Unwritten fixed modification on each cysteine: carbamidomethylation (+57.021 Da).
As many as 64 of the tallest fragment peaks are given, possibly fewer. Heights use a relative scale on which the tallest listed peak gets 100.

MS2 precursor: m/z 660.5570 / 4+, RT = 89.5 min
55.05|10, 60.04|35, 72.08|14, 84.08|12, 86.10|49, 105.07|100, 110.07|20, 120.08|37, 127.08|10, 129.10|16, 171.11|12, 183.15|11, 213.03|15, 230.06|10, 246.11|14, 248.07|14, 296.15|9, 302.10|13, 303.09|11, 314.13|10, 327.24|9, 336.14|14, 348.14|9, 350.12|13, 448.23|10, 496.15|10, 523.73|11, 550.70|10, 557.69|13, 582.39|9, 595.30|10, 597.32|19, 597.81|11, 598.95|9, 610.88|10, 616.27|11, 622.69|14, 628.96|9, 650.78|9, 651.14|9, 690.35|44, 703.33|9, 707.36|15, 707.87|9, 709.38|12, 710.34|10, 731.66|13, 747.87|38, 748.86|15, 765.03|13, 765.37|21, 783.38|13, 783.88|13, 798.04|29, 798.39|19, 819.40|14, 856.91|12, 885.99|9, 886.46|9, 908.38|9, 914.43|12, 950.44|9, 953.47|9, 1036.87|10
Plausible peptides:
* SCVWHAADFADGELKDELFCIR (90%)
Monoisotopic mass: 2638.1944 Da | Source protein: Ran-binding protein 1-b-like protein (L484_007590, W9RUR3) | Protein positions: 116-137 | Measured neutral mass: 2638.199 Da | Order taken from the database: S1-C2, W4-A7, G12-E13, L14-L18, C20-R22
Peak assignments: 60.04: a(1)+ | 72.08: imm V | 84.08: imm K-NH3 | 86.10: imm L/I | 110.07: imm H | 120.08: imm F | 230.06: b(2)-H2O+ | 248.07: b(2)+ | 302.10: DGE internal | 448.23: y(3)+ | 595.30: y(4)+ | 597.32: y(9)++ | 690.35: y(11)++ | 747.87: y(12)++ | 765.03: y(19)+++ | 765.37: y(19)+++ 13C | 783.38: y(13)++ | 783.88: y(13)++ 13C | 798.04: y(20)+++ | 856.91: y(14)++ | 914.43: y(15)++

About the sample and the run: The sample under study is from Morus alba. Recorded for this sample: material: suspension culture cells; extract: total protein, phenol extraction, tryptic digest. Proteins were subjected to digestion with trypsin. Acquired on 6550 iFunnel Q-TOF LC/MS with CID.